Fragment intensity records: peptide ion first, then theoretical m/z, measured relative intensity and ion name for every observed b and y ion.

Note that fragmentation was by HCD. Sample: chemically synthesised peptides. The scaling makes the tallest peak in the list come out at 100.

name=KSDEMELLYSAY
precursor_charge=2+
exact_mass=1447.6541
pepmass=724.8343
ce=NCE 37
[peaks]
(182.08 100) (y1)
(216.13 2) (b2)
(253.12 34) (y2)
(331.16 8) (b3)
(340.15 6) (y3)
(360.65 2) (b6^2)
(460.20 6) (b4)
(503.21 3) (y4)
(591.24 10) (b5)
(616.30 1) (y5)
(720.29 46) (b6)
(833.37 89) (b7)
(946.46 53) (b8)
(1109.52 5) (b9)
//

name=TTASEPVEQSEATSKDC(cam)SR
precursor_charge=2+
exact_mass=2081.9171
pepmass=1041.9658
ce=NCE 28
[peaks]
(203.10 2) (b2)
(422.18 12) (y3)
(490.21 12) (b5)
(537.21 9) (y4)
(686.34 3) (b7)
(699.30 2) (y12^2)
(752.34 9) (y6)
(797.36 100) (y14^2)
(815.38 3) (b8)
(853.38 11) (y7)
(861.88 7) (y15^2)
(905.40 15) (y16^2)
(924.42 12) (y8)
(940.92 22) (y17^2)
(943.44 2) (b9)
(991.44 3) (y18^2)
(1030.47 2) (b10)
(1053.46 7) (y9)
(1140.49 13) (y10)
(1268.55 14) (y11)
(1397.60 11) (y12)
(1593.72 22) (y14)
//

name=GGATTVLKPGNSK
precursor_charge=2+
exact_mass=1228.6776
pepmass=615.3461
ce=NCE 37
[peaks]
(115.05 2) (b2)
(147.11 4) (y1)
(186.09 12) (b3)
(234.14 6) (y2)
(287.14 8) (b4)
(315.68 1) (y6^2)
(348.19 4) (y3)
(372.22 1) (y7^2)
(388.18 4) (b5)
(405.21 5) (y4)
(413.25 1) (b9^2)
(421.76 2) (y8^2)
(472.28 4) (y9^2)
(487.25 2) (b6)
(502.26 100) (y5)
(522.81 3) (y10^2)
(558.32 1) (y11^2)
(586.84 1) (y12^2)
(600.34 1) (b7)
(630.36 22) (y6)
(743.44 21) (y7)
(825.48 1) (b9)
(842.51 12) (y8)
(943.56 10) (y9)
(996.55 1) (b11)
(1044.60 2) (y10)
(1083.58 1) (b12)
//

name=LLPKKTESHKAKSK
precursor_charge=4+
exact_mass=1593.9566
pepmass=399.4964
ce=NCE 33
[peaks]
(147.11 22) (y1)
(227.18 15) (b2)
(234.14 27) (y2)
(393.24 13) (y7^2)
(424.59 7) (y11^3)
(433.28 23) (y4)
(456.94 100) (y12^3)
(494.63 11) (y13^3)
(508.28 31) (y9^2)
(561.37 17) (y5)
(572.33 74) (y10^2)
(636.38 25) (y11^2)
(684.90 11) (y12^2)
(1015.55 20) (y9)
//

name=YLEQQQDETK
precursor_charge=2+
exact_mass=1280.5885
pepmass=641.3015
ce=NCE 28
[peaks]
(147.11 8) (y1)
(248.16 17) (y2)
(277.15 53) (b2)
(374.68 2) (y6^2)
(377.20 8) (y3)
(406.20 12) (b3)
(438.71 3) (y7^2)
(492.23 16) (y4)
(503.23 7) (y8^2)
(534.26 5) (b4)
(559.77 11) (y9^2)
(620.29 18) (y5)
(662.31 4) (b5)
(748.35 24) (y6)
(790.37 2) (b6)
(876.41 30) (y7)
(905.40 2) (b7)
(1005.45 100) (y8)
(1034.44 2) (b8)
(1118.53 13) (y9)
(1135.49 1) (b9)
//

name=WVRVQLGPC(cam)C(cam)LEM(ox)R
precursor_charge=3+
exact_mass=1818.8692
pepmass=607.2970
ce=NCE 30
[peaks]
(175.12 12) (y1)
(271.17 2) (b4^2)
(282.64 1) (y4^2)
(286.15 5) (b2)
(322.15 18) (y2)
(335.20 19) (b5^2)
(362.66 3) (y5^2)
(391.74 5) (b6^2)
(420.25 9) (b7^2)
(442.26 11) (b3)
(442.67 7) (y6^2)
(451.20 30) (y3)
(468.77 7) (b8^2)
(491.20 96) (y7^2)
(519.71 27) (y8^2)
(541.32 6) (b4)
(548.79 3) (b9^2)
(564.28 34) (y4)
(576.25 4) (y9^2)
(628.80 1) (b10^2)
(669.38 53) (b5)
(689.82 1) (y11^2)
(724.31 51) (y5)
(767.87 21) (y12^2)
(782.47 35) (b6)
(817.40 14) (y13^2)
(839.49 100) (b7)
(884.34 31) (y6)
(981.40 32) (y7)
(1038.42 17) (y8)
(1096.57 4) (b9)
(1151.50 2) (y9)
(1256.60 2) (b10)
//

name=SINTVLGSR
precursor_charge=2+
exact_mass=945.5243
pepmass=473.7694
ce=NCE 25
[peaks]
(175.12 2) (y1)
(201.12 27) (b2)
(262.15 2) (y2)
(266.17 1) (y5^2)
(315.17 10) (b3)
(316.69 1) (y6^2)
(319.17 17) (y3)
(373.71 4) (y7^2)
(416.21 7) (b4)
(430.25 1) (y8^2)
(432.26 46) (y4)
(515.28 3) (b5)
(531.32 22) (y5)
(628.37 1) (b6)
(632.37 23) (y6)
(746.42 100) (y7)
//

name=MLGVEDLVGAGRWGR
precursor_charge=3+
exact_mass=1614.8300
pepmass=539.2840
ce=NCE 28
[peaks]
(175.12 1) (y1)
(245.13 9) (b2)
(302.15 4) (b3)
(380.20 1) (y7^2)
(401.22 1) (b4)
(418.22 1) (y3)
(429.74 1) (y8^2)
(486.28 5) (y9^2)
(530.26 1) (b5)
(543.79 5) (y10^2)
(599.82 1) (b12^2)
(608.32 19) (y11^2)
(657.85 6) (y12^2)
(686.36 100) (y13^2)
(742.90 19) (y14^2)
(759.40 1) (y7)
//

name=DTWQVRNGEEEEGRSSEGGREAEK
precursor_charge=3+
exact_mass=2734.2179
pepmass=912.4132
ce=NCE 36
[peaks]
(147.11 21) (y1)
(217.08 12) (b2)
(276.16 8) (y2)
(347.19 9) (y3)
(403.16 12) (b3)
(476.24 10) (y4)
(525.25 6) (y10^2)
(531.22 14) (b4)
(631.81 100) (y12^2)
(696.33 51) (y13^2)
(746.38 38) (y7)
(760.85 39) (y14^2)
(786.39 17) (b6)
(825.37 46) (y15^2)
(843.88 20) (b14^2)
(875.42 7) (y8)
(887.39 8) (b15^2)
(900.43 15) (b7)
(918.40 15) (y17^2)
(962.45 12) (y9)
(975.43 19) (y18^2)
(995.43 19) (b17^2)
(1049.49 22) (y10)
(1052.45 10) (b19^2)
(1086.50 32) (b9)
(1215.54 15) (b10)
(1344.58 9) (b11)
//

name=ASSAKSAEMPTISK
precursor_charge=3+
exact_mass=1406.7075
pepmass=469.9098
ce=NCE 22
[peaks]
(147.11 5) (y1)
(159.08 23) (b2)
(234.14 5) (y2)
(273.17 38) (y5^2)
(338.69 6) (y6^2)
(347.23 2) (y3)
(366.68 4) (b8^2)
(432.20 3) (b9^2)
(445.24 2) (b5)
(448.28 6) (y4)
(545.33 76) (y5)
(581.81 8) (y11^2)
(603.31 5) (b7)
(625.33 100) (y12^2)
(631.31 1) (b13^2)
(668.84 42) (y13^2)
(676.37 10) (y6)
(732.35 45) (b8)
(805.41 3) (y7)
(863.39 10) (b9)
(876.45 1) (y8)
(963.48 5) (y9)
//

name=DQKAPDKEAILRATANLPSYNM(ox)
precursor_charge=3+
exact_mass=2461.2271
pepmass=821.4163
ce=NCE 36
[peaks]
(166.05 95) (y1)
(244.09 42) (b2)
(280.10 100) (y2)
(372.19 20) (b3)
(443.16 16) (y3)
(443.22 96) (b4)
(530.19 5) (y4)
(540.28 4) (b5)
(627.24 45) (y5)
(655.30 7) (b6)
(718.90 3) (b13^2)
(804.94 10) (b15^2)
(861.96 73) (b16^2)
(918.50 63) (b17^2)
(1010.54 11) (b19^2)
(1092.08 6) (b20^2)
//

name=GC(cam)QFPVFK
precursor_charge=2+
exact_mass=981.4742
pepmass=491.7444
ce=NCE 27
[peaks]
(147.11 19) (y1)
(218.06 73) (b2)
(245.65 4) (y4^2)
(294.18 43) (y2)
(346.12 22) (b3)
(383.22 4) (y6^2)
(393.25 7) (y3)
(463.23 16) (y7^2)
(490.30 87) (y4)
(493.19 11) (b4)
(637.37 82) (y5)
(689.31 3) (b6)
(765.43 100) (y6)
(836.38 3) (b7)
//